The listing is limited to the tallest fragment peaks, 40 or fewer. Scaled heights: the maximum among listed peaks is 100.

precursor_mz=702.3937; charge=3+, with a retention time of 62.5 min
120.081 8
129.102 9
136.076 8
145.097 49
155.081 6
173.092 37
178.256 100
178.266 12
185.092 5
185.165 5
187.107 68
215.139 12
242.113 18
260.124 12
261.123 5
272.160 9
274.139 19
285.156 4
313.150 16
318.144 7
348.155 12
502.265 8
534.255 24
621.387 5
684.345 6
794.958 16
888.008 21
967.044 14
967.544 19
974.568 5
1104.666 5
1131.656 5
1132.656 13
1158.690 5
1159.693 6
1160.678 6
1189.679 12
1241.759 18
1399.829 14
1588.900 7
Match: TASAPGYLAITKKVAVPYSPA
Assignment confidence: 0.90
Mods: none
Mass error: +1.2 ppm
Species: Homo sapiens
Neutral mass: 2104.159 Da
Stretches of unproven order: T1-A2, P5-V16, P17-Y18, P20-A21
Labelled peaks: immonium Y 136.076 | a2 145.097 | b2-H2O 155.081 | b2 173.092 | int SP 185.092 | y2 187.107 | int IT 215.139 | b3-H2O 242.113 | b3 260.124 | int PY 261.123 | y3 274.139 | b4-H2O 313.150 | int PGY 318.144 | int PYS 348.155 | int PGYLA 502.265 | y5 534.255 | y17 2+ 888.008 | y19 2+ 967.044 | y19 2+ 13C 967.544

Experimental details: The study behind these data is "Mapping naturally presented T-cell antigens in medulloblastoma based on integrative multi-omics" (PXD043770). Organism: Homo sapiens. Experimental condition: material: brain tumor tissue; clinical group: medulloblastoma; extract: HLA class II immunoprecipitation (Tü39 and L243). The peptides under study were measured in the absence of a protease digestion step. Spectra were acquired by HCD fragmentation; the instrument was Orbitrap Fusion Lumos.